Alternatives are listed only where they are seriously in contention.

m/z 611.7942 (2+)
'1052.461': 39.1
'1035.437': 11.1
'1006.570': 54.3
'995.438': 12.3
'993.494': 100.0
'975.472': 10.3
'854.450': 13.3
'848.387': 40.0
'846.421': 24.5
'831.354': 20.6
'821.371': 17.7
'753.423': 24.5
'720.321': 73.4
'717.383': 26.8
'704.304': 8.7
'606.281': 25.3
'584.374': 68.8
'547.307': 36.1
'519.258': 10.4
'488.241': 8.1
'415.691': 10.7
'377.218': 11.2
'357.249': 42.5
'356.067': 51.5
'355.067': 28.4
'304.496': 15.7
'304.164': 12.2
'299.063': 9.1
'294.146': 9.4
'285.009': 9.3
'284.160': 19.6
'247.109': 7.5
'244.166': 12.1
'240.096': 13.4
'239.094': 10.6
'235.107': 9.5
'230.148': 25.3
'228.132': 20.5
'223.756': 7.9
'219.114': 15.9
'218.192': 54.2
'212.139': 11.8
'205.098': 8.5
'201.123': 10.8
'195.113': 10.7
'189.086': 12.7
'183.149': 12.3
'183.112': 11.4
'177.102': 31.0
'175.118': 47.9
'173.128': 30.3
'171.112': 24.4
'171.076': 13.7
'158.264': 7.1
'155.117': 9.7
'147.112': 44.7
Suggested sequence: GLGFQNSEQSR, 0.99
Calculated monoisotopic mass: 1221.5738 Da | Mass error: +0.0 ppm | Intensity explained: 26% | Backbone bonds with an ion: 7 of 10 | From protein: Nucleolar protein 11 (NOL11, Q9H8H0) | Location: 369-379 | Termini: one end was not made by the enzyme
Peak identities:
'1052.461': 39.1 y_9+
'1035.437': 11.1 y_9-NH3+
'1006.570': 54.3 ?
'995.438': 12.3 y_8+
'993.494': 100.0 ?
'975.472': 10.3 ?
'854.450': 13.3 ?
'848.387': 40.0 y_7+
'846.421': 24.5 ?
'831.354': 20.6 y_7-NH3+
'821.371': 17.7 ?
'753.423': 24.5 ?
'720.321': 73.4 y_6+
'717.383': 26.8 ?
'704.304': 8.7 ?
'606.281': 25.3 y_5+
'584.374': 68.8 ?
'547.307': 36.1 ?
'519.258': 10.4 y_4+
'488.241': 8.1 ?
'415.691': 10.7 y_7-H2O++
'377.218': 11.2 ?
'357.249': 42.5 ?
'356.067': 51.5 ?
'355.067': 28.4 ?
'304.496': 15.7 ?
'304.164': 12.2 ?
'299.063': 9.1 ?
'294.146': 9.4 ?
'285.009': 9.3 ?
'284.160': 19.6 ?
'247.109': 7.5 ?
'244.166': 12.1 ?
'240.096': 13.4 ?
'239.094': 10.6 ?
'235.107': 9.5 ?
'230.148': 25.3 ?
'228.132': 20.5 b_3+
'223.756': 7.9 ?
'219.114': 15.9 ?
'218.192': 54.2 ?
'212.139': 11.8 ?
'205.098': 8.5 ?
'201.123': 10.8 ?
'195.113': 10.7 ?
'189.086': 12.7 ?
'183.149': 12.3 ?
'183.112': 11.4 ?
'177.102': 31.0 ?
'175.118': 47.9 y_1+
'173.128': 30.3 ?
'171.112': 24.4 b_2+
'171.076': 13.7 ?
'158.264': 7.1 ?
'155.117': 9.7 ?
'147.112': 44.7 ?

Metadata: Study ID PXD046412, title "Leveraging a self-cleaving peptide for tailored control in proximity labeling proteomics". Sample: Homo sapiens. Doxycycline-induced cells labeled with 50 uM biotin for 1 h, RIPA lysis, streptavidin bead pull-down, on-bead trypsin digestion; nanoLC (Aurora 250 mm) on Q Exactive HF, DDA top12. Sample details: material: cells; extract: streptavidin pull-down of biotinylated proteins. The proteins were cleaved with trypsin. The peptides were measured on Q Exactive HF. Where isotope peaks gave a fragment's charge, it was converted to its singly charged m/z.